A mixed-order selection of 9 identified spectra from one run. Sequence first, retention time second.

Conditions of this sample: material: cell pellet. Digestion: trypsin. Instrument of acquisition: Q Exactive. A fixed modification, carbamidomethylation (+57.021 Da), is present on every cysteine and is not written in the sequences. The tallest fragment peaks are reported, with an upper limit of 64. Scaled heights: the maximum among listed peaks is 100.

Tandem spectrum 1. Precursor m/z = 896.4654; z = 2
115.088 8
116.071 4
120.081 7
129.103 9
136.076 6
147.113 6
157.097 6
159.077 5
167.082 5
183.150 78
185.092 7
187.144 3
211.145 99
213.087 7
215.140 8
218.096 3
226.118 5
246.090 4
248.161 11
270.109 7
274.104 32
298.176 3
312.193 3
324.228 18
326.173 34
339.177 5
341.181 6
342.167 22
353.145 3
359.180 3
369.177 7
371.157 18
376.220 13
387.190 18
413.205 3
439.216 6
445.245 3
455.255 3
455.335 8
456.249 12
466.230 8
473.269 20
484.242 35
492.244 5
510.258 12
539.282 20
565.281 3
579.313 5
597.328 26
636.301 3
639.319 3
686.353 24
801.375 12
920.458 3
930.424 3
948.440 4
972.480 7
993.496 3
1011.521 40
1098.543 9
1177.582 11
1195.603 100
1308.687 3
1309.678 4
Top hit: TGDPLLPSPLDFYGATK, probability 0.99
Assigned peaks:
  120.08 imm(F)
  129.10 y1-H2O
  136.08 imm(Y)
  147.11 y1
  157.10 int. PS-CO
  159.08 b2
  167.08 int. PS-H2O
  183.15 int. PL-CO
  185.09 int. PS
  211.15 int. PL
  213.09 int. DP
  248.16 y2
  270.11 int. GDP
  274.10 b3
  298.18 int. LPS
  324.23 int. PLL
  326.17 int. DPL
  353.15 b4-H2O
  371.16 b4
  376.22 y4
  413.21 int. SPLD
  456.25 a5
  466.23 b5-H2O
  484.24 b5
  510.26 int. PSPLD
  539.28 y5
  579.31 b6-H2O
  597.33 b6
  636.30 int. PLDFY
  686.35 y6
  801.38 y7
  1011.52 y9
  1098.54 y10
  1177.58 y11-H2O
  1195.60 y11
  1308.69 y12
Retention time: 70.7 min

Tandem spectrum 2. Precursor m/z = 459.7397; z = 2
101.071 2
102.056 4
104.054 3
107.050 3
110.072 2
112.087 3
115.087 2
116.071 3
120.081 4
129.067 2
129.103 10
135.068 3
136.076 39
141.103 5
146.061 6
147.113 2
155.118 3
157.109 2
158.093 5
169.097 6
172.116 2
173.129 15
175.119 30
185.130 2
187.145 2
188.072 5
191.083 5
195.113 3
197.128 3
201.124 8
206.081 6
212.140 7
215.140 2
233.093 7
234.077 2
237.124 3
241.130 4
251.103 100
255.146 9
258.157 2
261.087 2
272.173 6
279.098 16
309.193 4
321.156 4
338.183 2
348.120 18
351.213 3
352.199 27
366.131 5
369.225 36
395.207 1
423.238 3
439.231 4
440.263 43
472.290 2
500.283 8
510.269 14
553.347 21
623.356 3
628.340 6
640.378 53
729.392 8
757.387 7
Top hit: DYSLAPPR, probability 0.99
Assigned peaks:
  112.09 imm(R-NH3)
  136.08 imm(Y)
  141.10 int. AP-CO
  157.11 y1-H2O
  158.09 y1-NH3
  169.10 int. AP
  173.13 int. SL-CO
  175.12 y1
  185.13 int. LA
  195.11 int. PP
  201.12 int. SL
  251.10 a2
  255.15 y2-NH3
  261.09 b2-H2O
  272.17 y2
  279.10 b2
  348.12 b3-H2O
  351.21 y3-H2O
  352.20 y3-NH3
  366.13 b3
  369.23 y3
  423.24 y4-NH3
  440.26 y4
  553.35 y5
  623.36 y6-NH3
  640.38 y6
Further peaks fit a co-eluting peptide: TRLEQEIATYR (3+, m/z 460.58): b2 258.16, y2 338.18, y3 439.23, b4 500.28, y4 510.27, b5 628.34, b6 757.39
Retention time: 38.6 min

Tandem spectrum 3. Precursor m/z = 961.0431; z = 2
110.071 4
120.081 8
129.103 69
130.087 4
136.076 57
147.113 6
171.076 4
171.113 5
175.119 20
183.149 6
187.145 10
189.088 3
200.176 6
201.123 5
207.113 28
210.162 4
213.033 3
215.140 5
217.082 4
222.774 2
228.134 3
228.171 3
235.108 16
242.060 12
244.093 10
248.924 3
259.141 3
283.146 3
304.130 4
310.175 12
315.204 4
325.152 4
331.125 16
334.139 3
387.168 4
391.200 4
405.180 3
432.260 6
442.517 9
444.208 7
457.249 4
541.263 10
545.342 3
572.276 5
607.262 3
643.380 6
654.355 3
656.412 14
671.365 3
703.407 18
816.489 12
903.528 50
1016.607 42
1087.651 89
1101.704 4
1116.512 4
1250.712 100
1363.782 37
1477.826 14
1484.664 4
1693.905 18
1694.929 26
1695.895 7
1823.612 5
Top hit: KVSENLYALSLGTIGVTR, probability 0.99
Assigned peaks:
  136.08 imm(Y)
  171.11 int. LG
  175.12 y1
  187.15 int. TI-CO
  189.09 int. SE-CO
  200.18 a2
  201.12 int. LS
  207.11 int. YA-CO
  210.16 b2-H2O
  215.14 int. TI
  217.08 int. SE
  228.13 int. NL
  228.17 b2
  235.11 int. YA
  244.09 int. EN
  259.14 y2-NH3
  315.20 b3
  331.13 int. SEN
  391.20 int. NLY
  432.26 y4
  444.21 int. SENL
  541.26 b5-NH3
  545.34 y5
  643.38 a6
  654.36 b6-NH3
  671.37 b6
  703.41 y7
  816.49 y8
  903.53 y9
  1016.61 y10
  1087.65 y11
  1250.71 y12
  1363.78 y13
  1477.83 y14
  1693.91 y16
Retention time: 59.3 min

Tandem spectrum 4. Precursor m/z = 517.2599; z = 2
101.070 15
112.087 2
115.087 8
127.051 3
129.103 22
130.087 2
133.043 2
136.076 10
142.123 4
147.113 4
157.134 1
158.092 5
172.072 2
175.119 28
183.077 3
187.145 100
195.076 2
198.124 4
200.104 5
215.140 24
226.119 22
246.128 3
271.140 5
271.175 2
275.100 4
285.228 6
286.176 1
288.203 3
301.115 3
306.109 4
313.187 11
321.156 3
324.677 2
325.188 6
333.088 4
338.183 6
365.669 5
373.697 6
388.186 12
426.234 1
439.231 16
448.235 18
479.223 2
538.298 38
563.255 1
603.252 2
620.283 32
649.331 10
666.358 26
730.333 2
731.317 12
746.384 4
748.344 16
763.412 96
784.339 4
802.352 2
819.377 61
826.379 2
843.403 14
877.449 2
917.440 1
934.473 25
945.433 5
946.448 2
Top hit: TLAQGDCIR, probability 0.99
Assigned peaks:
  101.07 imm(Q)
  112.09 imm(R-NH3)
  133.04 imm(C(cam))
  158.09 y1-NH3
  175.12 y1
  187.15 a2
  200.10 int. AQ
  215.14 b2
  271.18 y2-NH3
  286.18 b3
  288.20 y2
  301.12 int. QGD
  313.19 int. LAQ
  333.09 int. GDC
  365.67 y6-H2O++
  448.24 y3
  563.26 y4
  603.25 y5-NH3
  620.28 y5
  730.33 y6-H2O
  731.32 y6-NH3
  748.34 y6
  802.35 y7-NH3
  819.38 y7
Further peaks fit a co-eluting peptide: VGNPQVTYR (2+, m/z 517.28): b3 271.14, y2 338.18, y3 439.23, y4 538.30, y5 666.36, y6 763.41, y7 877.45, y8 934.47
Retention time: 25.6 min

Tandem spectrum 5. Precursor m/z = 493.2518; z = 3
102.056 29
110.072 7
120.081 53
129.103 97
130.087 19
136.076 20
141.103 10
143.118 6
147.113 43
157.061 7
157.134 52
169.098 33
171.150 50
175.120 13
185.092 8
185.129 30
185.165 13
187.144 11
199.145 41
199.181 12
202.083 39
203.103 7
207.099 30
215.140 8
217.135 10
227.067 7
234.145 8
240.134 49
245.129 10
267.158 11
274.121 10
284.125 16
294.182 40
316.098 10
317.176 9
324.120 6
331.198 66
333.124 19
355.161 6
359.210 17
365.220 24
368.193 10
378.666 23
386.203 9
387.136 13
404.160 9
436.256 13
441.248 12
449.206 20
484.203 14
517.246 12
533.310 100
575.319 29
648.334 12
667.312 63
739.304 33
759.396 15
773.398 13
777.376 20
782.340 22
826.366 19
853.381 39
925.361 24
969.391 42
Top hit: ALSNMAIEDPAAFK, probability 0.99
Assigned peaks:
  102.06 imm(E)
  120.08 imm(F)
  129.10 y1-H2O
  130.09 y1-NH3
  147.11 y1
  157.13 a2
  185.13 b2
  240.13 int. PAA
  267.16 y5++
  284.13 int. DPA
  294.18 y2
  333.12 int. SNM
  355.16 int. DPAA
  365.22 y3
  368.19 b4-H2O
  386.20 b4
  404.16 int. SNMA
  436.26 y4
  517.25 b5
  533.31 y5
  648.33 y6
  777.38 y7
Retention time: 52.6 min

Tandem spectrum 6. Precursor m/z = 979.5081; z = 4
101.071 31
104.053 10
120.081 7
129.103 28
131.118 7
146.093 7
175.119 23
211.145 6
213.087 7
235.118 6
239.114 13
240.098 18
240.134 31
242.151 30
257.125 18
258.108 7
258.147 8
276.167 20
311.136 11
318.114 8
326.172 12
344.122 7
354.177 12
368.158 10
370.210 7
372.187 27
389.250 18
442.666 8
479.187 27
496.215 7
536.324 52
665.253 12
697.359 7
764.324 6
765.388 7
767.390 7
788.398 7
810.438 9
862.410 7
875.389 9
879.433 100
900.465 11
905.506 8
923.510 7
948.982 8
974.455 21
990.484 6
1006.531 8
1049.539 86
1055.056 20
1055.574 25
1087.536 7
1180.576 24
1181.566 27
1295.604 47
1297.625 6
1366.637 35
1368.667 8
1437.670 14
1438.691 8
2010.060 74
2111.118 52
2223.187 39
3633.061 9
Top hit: EKNPDILLLVGEPHEDPLVIQQAADMAVNNDFITR, probability 0.99
Assigned peaks:
  101.07 imm(Q)
  104.05 imm(M)
  120.08 imm(F)
  175.12 y1
  211.15 int. PL
  213.09 int. PD
  235.12 int. PH
  240.13 b2-H2O
  242.15 int. IQ
  257.13 int. QQ
  258.11 int. AAD
  258.15 b2
  276.17 y2
  318.11 int. ADM
  326.17 y5++
  344.12 int. NND
  354.18 b3-H2O
  370.21 int. IQQ
  372.19 b3
  389.25 y3
  479.19 int. PHED
  536.32 y4
  697.36 b6
  765.39 y6
  810.44 b7
  862.41 y7-NH3
  879.43 y7
  900.47 b16++
  905.51 b8-H2O
  923.51 b8
  948.98 b17++
  1049.54 y9
  1055.06 b19++
  1180.58 y10
  1295.60 y11
  1297.63 y23++
  1366.64 y12
  1437.67 y13
  2010.06 b18
Retention time: 78.7 min

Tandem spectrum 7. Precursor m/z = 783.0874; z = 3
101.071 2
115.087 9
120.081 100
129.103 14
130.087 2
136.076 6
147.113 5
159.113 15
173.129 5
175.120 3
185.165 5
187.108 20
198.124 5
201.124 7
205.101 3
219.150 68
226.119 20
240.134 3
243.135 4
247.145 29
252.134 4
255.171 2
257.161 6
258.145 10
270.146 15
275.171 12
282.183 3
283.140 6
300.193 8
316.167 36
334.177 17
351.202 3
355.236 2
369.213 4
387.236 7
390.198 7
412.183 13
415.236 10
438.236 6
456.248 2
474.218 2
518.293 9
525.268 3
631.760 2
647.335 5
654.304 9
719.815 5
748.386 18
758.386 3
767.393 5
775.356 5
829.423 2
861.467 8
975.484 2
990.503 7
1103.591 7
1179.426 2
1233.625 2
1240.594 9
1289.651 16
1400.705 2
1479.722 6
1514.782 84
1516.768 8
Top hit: FVSVISSLPQGEIEITEKDQK, probability 0.99
Assigned peaks:
  101.07 imm(Q)
  120.08 imm(F)
  129.10 y1-H2O
  130.09 y1-NH3
  147.11 y1
  159.11 int. VS-CO
  173.13 int. IS-CO
  187.11 int. VS
  198.12 int. PQ-CO
  201.12 int. IS
  219.15 a2
  226.12 int. PQ
  243.14 int. EI
  247.15 b2
  257.16 y2-H2O
  258.15 y2-NH3
  275.17 y2
  282.18 int. SVI-H2O
  283.14 int. PQG
  300.19 int. SVI
  316.17 b3-H2O
  334.18 b3
  390.20 y3
  412.18 int. PQGE
  415.24 b4-H2O
  474.22 int. TEKD
  518.29 y4
  525.27 int. PQGEI
  647.34 y5
  748.39 y6
  861.47 y7
  990.50 y8
  1103.59 y9
  1289.65 y11
  1400.71 y12-NH3
  1514.78 y13
Retention time: 56.9 min

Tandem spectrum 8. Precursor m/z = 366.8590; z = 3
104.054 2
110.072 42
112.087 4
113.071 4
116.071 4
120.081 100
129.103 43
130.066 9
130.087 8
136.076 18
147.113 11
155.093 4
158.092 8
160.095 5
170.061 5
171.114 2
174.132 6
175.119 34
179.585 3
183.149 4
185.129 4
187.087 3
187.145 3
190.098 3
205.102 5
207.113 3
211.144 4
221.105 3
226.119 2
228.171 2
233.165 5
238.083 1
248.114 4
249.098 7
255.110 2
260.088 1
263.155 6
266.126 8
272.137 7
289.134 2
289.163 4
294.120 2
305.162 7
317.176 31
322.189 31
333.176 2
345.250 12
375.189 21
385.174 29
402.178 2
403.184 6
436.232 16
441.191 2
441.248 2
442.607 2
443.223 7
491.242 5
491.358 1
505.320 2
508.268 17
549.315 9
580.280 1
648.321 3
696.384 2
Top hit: HQHFLFNR, probability 0.99
Assigned peaks:
  110.07 imm(H)
  112.09 imm(R-NH3)
  120.08 imm(F)
  158.09 y1-NH3
  175.12 y1
  248.11 b2-H2O
  249.10 b2-NH3
  266.13 b2
  272.14 y2-NH3
  289.16 y2
  375.19 a3
  385.17 b3-H2O
  403.18 b3
  436.23 y3
  549.32 y4
  696.38 y5
Retention time: 33.2 min

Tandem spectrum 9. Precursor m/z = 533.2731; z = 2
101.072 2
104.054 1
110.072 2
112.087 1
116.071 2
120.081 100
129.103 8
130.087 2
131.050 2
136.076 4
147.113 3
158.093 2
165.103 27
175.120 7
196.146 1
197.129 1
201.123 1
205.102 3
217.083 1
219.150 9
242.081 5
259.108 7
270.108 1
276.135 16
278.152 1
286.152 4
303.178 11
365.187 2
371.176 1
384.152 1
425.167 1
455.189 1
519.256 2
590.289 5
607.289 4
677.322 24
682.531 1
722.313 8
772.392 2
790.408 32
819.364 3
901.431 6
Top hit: FQLSASEQR, probability 0.99
Assigned peaks:
  101.07 imm(Q)
  112.09 imm(R-NH3)
  120.08 imm(F)
  158.09 y1-NH3
  175.12 y1
  201.12 int. LS
  217.08 int. SE
  259.11 b2-NH3
  276.14 b2
  286.15 y2-NH3
  303.18 y2
  519.26 y4
  590.29 y5
  677.32 y6
  772.39 y7-H2O
  790.41 y7
  901.43 y8-NH3
Retention time: 32.1 min